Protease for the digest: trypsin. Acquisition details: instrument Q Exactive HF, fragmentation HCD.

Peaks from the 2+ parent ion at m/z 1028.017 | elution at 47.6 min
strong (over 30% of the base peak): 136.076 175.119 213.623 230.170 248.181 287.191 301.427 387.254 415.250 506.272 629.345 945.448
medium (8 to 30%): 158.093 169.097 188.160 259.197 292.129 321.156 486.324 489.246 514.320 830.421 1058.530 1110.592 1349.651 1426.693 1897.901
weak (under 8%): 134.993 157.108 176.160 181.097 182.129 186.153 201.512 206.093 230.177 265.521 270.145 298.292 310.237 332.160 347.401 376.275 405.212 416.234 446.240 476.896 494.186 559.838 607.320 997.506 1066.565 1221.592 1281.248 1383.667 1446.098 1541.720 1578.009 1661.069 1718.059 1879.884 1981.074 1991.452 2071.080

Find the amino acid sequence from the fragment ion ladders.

Converting the precursor at m/z 1028.017 (2+) to neutral mass gives 2054.019 Da.

Reading from the C-terminal end, the y series starts at water plus a proton (19.018):
y1 175.119: +156.101 = R
y(n) 506.272: +331.153 = an unread stretch
y(n) 607.320: +101.048 = T
y(n) 997.506: +390.186 = an unread stretch
y(n) 1110.592: +113.086 = L/I
y(n) 1426.693: +316.101 = an unread stretch
y(n) 1541.720: +115.027 = D
Intact peptide (MH+) less the final y ion: 513.31 = perhaps F + H, or Q + R, after taking off the terminal +229.16 (order unknown)

b ions read from the N-terminal end; the starting point is a proton (1.007):
b1 287.191: +286.184 = G with the terminal +229.16
b2 415.250: +128.059 = Q
b3 514.320: +99.070 = V
b4 629.345: +115.025 = D
b6 830.421: +201.076 = perhaps N + S (order unknown)
b7 945.448: +115.027 = D
b8 1058.530: +113.082 = L/I
b9 1221.592: +163.062 = Y
b10 1349.651: +128.059 = Q

Across the two ladders, b 1349.651 to the complement of y 607.320: 99.06 = V

Putting the steps together: (+229.16)-GQVD[201.076]DLYQVT[331.153]R. This is not a full sequence. Read L as L or I.

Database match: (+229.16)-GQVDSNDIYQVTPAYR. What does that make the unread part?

201.076 Da is SN, whose residues add up to 201.075.
331.153 Da is PAY, whose residues add up to 331.153.
Peptide mass: 2054.027 Da (calculated).

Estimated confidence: confident
Peak assignments: 175.119 -> y1, 506.272 -> y4, 607.320 -> y5, 997.506 -> y8, 1110.592 -> y9, 1426.693 -> y12, 1541.720 -> y13, 287.191 -> b1, 415.250 -> b2, 514.320 -> b3, 629.345 -> b4, 830.421 -> b6, 945.448 -> b7, 1058.530 -> b8, 1221.592 -> b9, 1349.651 -> b10, 157.108 -> y1-H2O, 158.093 -> y1-NH3, 321.156 -> y2-NH3, 489.246 -> y4-NH3, 259.197 -> a1, 387.254 -> a2, 486.324 -> a3, 169.097 -> int. PA, 270.145 -> int. TPA, 292.129 -> int. YQ, 332.160 -> int. PAY, 405.212 -> int. IYQ, 136.076 -> Y immonium, 230.170 -> cleaved tag